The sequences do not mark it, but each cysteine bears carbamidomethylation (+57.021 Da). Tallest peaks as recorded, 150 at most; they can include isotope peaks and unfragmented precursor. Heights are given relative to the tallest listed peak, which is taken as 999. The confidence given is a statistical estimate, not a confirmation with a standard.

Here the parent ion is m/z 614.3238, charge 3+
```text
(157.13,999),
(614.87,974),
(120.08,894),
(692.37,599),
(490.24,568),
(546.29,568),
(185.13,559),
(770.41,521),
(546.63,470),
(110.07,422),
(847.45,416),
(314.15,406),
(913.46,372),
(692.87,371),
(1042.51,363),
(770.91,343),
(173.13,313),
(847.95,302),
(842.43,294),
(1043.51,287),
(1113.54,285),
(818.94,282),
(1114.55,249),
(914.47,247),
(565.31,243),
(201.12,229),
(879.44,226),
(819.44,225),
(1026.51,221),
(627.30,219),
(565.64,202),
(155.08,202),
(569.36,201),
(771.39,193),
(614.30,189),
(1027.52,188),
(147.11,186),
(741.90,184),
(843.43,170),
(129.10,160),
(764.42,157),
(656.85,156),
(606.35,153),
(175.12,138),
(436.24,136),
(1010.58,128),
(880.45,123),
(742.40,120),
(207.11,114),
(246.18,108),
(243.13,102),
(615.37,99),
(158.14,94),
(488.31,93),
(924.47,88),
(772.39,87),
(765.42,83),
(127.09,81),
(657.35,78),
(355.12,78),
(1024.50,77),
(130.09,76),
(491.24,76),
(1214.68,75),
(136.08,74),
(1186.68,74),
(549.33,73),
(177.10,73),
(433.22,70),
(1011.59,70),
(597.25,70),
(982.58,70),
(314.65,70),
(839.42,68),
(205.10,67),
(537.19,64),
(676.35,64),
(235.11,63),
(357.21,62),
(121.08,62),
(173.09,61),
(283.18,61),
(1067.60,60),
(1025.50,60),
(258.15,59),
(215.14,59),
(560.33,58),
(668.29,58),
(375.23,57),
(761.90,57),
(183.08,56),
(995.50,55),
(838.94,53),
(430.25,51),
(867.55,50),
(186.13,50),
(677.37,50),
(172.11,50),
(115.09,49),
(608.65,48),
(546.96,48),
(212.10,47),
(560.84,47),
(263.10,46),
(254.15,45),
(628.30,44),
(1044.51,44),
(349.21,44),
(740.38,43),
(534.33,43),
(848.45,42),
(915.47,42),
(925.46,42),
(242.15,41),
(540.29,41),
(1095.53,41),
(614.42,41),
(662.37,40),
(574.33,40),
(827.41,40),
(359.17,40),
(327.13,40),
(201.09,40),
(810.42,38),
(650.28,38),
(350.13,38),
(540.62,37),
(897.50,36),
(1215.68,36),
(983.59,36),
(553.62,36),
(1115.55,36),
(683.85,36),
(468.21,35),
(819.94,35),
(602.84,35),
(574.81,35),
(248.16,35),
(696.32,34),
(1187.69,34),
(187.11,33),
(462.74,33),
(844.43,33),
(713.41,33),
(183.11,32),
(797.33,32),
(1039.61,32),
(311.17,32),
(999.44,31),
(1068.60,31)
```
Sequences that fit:
* FGPGVAFR[+14.0157]APSIHGGSGGR (0.90)
Modified residues: methylation on R8
Theoretical neutral mass: 1839.9492 Da
Mass error: +0.2 ppm
Intensity explained: 42%
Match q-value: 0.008
Protein match: Keratin, type I cytoskeletal 19 (KRT19, P08727)
Position in protein: 25-43
Precursor neutral mass: 1839.950 Da
Order not shown by the fragments: G15-G18
Fragment matches:
110.07,imm H
120.08,imm F
121.08,imm F iso1
175.12,y1+
177.10,a2+
205.10,b2+
212.10,GPG internal
254.15,PGV internal
311.17,GPGV internal
314.15,y7++
314.65,y7++ iso1
359.17,b4+
433.22,y5+
462.74,y10++
490.24,y6+
491.24,y6+ iso1
546.29,y17+++
546.63,y17+++ iso1
546.96,y17+++ iso2
608.65,parent-NH3+++
627.30,y7+
628.30,y7+ iso1
656.85,y13++
657.35,y13++ iso1
676.35,b7+
683.85,y14-NH3++
692.37,y14++
692.87,y14++ iso1
740.38,y8+
741.90,y15++
742.40,y15++ iso1
761.90,y16-NH3++
770.41,y16++
770.91,y16++ iso1
810.42,y17-NH3++
818.94,y17++
819.44,y17++ iso1
819.94,y17++ iso2
827.41,y9+
838.94,y18-NH3++
847.45,y18++
847.95,y18++ iso1
848.45,y18++ iso2
924.47,y10+
925.46,y10+ iso1
995.50,y11+
1186.68,a12+
1187.69,a12+ iso1
1214.68,b12+
1215.68,b12+ iso1

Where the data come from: The sample comes from Homo sapiens. Conditions of this sample: material: integrin adhesion complexes from keratinocytes; time: 72 h culture; extract: DTBP-crosslinked integrin adhesion complex isolation, in-gel trypsin digestion. The enzyme used for digestion was trypsin. MS used: Q Exactive HF.